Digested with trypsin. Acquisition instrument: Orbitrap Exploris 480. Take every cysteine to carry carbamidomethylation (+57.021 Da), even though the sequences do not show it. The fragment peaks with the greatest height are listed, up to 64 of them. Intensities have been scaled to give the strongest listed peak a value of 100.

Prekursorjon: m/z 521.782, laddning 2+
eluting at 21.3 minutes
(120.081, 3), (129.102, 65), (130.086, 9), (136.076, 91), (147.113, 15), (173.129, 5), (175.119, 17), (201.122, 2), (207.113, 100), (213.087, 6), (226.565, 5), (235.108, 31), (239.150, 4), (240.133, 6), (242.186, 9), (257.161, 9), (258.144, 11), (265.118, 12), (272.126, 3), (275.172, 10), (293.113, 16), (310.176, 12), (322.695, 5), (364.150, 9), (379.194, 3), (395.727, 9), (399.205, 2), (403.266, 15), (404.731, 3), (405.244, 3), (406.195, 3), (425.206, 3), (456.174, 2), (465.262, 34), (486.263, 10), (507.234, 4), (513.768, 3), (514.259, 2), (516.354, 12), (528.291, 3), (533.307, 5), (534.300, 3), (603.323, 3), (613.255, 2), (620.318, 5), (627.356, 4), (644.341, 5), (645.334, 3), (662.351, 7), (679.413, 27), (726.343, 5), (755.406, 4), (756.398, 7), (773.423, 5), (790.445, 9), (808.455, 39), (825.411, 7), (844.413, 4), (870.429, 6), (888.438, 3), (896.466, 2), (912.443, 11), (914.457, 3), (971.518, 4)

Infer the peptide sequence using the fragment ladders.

The precursor has m/z 521.782 and charge 2+, which gives a neutral mass of 1041.549 Da.

y series, read from the C-terminus, starting from water plus a proton (19.018):
y1 147.113: +128.095 = K
y2 275.172: +128.059 = Q
y3 403.266: +128.094 = K
y4 516.354: +113.088 = L/I
y5 679.413: +163.059 = Y
y6 808.455: +129.042 = E
y7 971.518: +163.063 = Y
Interval from the last y ion to the full peptide (MH+): 71.04 = A

The b series is read from the N-terminus and starts from a proton (1.007):
b2 235.108: +234.101 = perhaps A + Y, or F + S, or H + P (order unknown)
b3 364.150: +129.042 = E

The peptide AYEYLKQK is the match, with a theoretical mass of 1041.549 Da. The ladders do not distinguish L from I.

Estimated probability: 99%
Explained peaks: 147.113 y1, 275.172 y2, 403.266 y3, 516.354 y4, 679.413 y5, 808.455 y6, 404.731 y6²⁺, 971.518 y7, 486.263 y7²⁺, 235.108 b2, 364.150 b3, 129.102 y1-H2O, 130.086 y1-NH3, 257.161 y2-H2O, 258.144 y2-NH3, 790.445 y6-H2O, 395.727 y6-H2O²⁺, 207.113 a2, 242.186 internal-LK, 265.118 internal-YE-CO, 293.113 internal-YE, 406.195 internal-EYL, 456.174 internal-YEY, 533.307 internal-YLKQ, 136.076 imm(Y)
Probably co-isolated: DGVEVVRDR (2+), giving 175.119 y1, 272.126 b3, 755.406 b7, 773.423 y6, 870.429 b8